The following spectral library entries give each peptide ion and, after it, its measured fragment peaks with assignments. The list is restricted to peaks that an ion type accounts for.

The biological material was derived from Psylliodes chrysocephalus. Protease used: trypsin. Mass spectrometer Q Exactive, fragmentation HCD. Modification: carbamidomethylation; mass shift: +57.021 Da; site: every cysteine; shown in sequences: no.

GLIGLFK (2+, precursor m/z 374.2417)
84.081 3 immonium K-NH3
86.097 100 immonium L/I
120.081 14 immonium F
129.102 7 y1-H2O
130.086 3 y1-NH3
143.118 95 a2
147.113 12 y1
171.113 27 b2
276.170 3 y2-H2O
284.197 8 b3
289.188 7 y5 2+
294.181 21 y2
318.181 2 int. GLF
407.265 5 y3
464.287 36 y4
577.370 25 y5
Chance of being right: 98%

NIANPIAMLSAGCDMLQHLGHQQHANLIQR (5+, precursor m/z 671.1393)
245.132 6 int. ML
282.181 11 int. PIA
299.172 12 b3
325.188 7 int. NPI
333.085 6 int. GCD
413.216 37 b4
510.265 12 b5
622.833 9 y10 2+
623.346 10 b6
642.009 10 y16 3+
643.385 8 y5
651.346 19 y11 2+
677.364 15 b7-NH3
680.348 10 y17 3+
694.388 34 b7
707.886 17 y12 2+
714.425 13 y6
733.696 14 y18 3+
752.702 88 y19 3+
805.391 100 y21 3+
808.405 15 b8-NH3
825.431 21 b8
831.931 15 y14-NH3 2+
834.404 16 b23 3+
840.447 12 y14 2+
843.087 34 y22 3+
851.499 11 y7
886.766 12 y23 3+
896.989 18 y15 2+
910.450 20 y24 3+
962.511 15 y16 2+
979.540 13 y8
1020.024 19 y17 2+
1100.044 7 y18 2+
1128.553 27 y19 2+
1164.068 13 y20 2+
1207.590 19 y21 2+
Chance of being right: 99%

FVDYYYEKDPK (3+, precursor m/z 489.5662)
120.081 100 immonium F
129.102 28 y1-H2O
130.087 10 y1-NH3
136.076 27 immonium Y
147.113 31 y1
219.149 59 a2
226.155 13 y2-H2O
244.165 92 y2
247.144 9 b2
251.102 40 int. DY-CO
279.097 13 int. DY
362.170 6 b3
373.171 4 int. EKD
442.160 9 int. DYY
779.393 5 y6
Chance of being right: 95%

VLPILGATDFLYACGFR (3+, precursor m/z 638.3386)
136.076 60 immonium Y
175.119 11 y1
183.149 25 int. LP-CO
185.165 61 a2
207.113 6 int. YA-CO
211.144 21 int. LP
213.160 26 b2
233.164 7 int. FL-CO
235.109 11 int. YA
261.158 5 int. FL
263.101 5 int. DF
324.228 13 int. LPI
364.151 9 int. TDF
376.183 7 int. DFL
379.209 16 y3
387.171 6 y6 2+
423.296 7 b4
452.286 6 int. PILGA
539.239 40 y4
610.277 71 y5
773.336 100 y6
886.424 21 y7
1033.500 8 y8
1148.525 6 y9
Chance of being right: 99%

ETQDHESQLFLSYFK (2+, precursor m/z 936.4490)
129.102 23 y1-H2O
130.086 18 y1-NH3
136.076 31 immonium Y
147.113 34 y1
244.093 8 int. QD
276.171 14 y2-H2O
294.181 77 y2
457.244 35 y3
534.734 11 b9 2+
544.277 55 y4
583.247 12 a5
593.225 11 b5-H2O
608.268 13 b10 2+
611.241 17 b5
657.361 25 y5
699.319 10 b12-H2O 2+
699.856 27 y11 2+
722.275 12 b6-H2O
740.282 22 b6
804.429 19 y6
812.399 8 y13-H2O 2+
812.890 14 y13-NH3 2+
871.922 12 y14 2+
917.521 9 y7
927.440 100 precursor-H2O 2+
955.375 14 b8
1050.449 16 b9-H2O
1068.458 30 b9
1132.605 28 y9
1197.518 13 b10-H2O
1215.527 24 b10
1261.651 25 y10
1328.615 14 b11
1397.633 17 b12-H2O
1415.640 8 b12
1496.693 19 y12-NH3
1513.738 11 y12
1560.697 9 b13-H2O
Chance of being right: 99%

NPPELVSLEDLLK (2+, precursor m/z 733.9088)
129.102 23 y1-H2O
130.087 9 y1-NH3
147.113 20 y1
184.108 68 a2
195.076 8 b2-NH3
199.108 12 int. PE-CO
212.103 28 b2
227.103 27 int. PE
260.197 13 y2
292.128 9 b3-NH3
309.156 7 b3
340.187 20 int. PEL
373.280 9 y3
421.171 8 b4-NH3
439.257 9 int. PELV
488.308 9 y4
534.257 8 b5-NH3
617.352 9 y5
619.361 6 y11-H2O 2+
628.361 28 y11 2+
676.887 100 y12 2+
724.902 7 precursor-H2O 2+
725.403 10 precursor-NH3 2+
730.433 11 y6
817.466 45 y7
916.536 30 y8
1029.620 24 y9
1158.664 15 y10
1255.714 76 y11
Chance of being right: 99%